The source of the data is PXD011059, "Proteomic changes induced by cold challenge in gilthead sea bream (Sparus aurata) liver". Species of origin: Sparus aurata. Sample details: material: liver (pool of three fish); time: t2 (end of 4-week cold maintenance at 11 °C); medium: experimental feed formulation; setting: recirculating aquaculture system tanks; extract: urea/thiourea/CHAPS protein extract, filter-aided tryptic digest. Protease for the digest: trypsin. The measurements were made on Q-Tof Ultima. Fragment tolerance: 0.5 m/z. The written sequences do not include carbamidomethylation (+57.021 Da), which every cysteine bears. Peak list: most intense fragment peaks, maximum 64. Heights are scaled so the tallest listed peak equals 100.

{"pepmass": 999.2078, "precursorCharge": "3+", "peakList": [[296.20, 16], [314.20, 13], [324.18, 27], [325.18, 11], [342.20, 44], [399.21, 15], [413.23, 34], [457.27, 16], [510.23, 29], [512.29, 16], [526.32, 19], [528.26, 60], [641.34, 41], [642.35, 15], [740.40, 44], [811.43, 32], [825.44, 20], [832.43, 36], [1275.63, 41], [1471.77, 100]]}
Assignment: (+27.99)-ISLADLVAIVEIMQPVGTGLDVFEGRPK
How sure: possible
Ions assigned:
1471.77,y14
528.26,b5
740.40,b7
342.20,b3
1275.63,y12
641.34,b6
832.43,y7
413.23,b4
811.43,b8 or b15++
510.23,b5-H2O
324.18,b3-H2O
457.27,y4
512.29,b10++
642.35,b6 13C
314.20,a3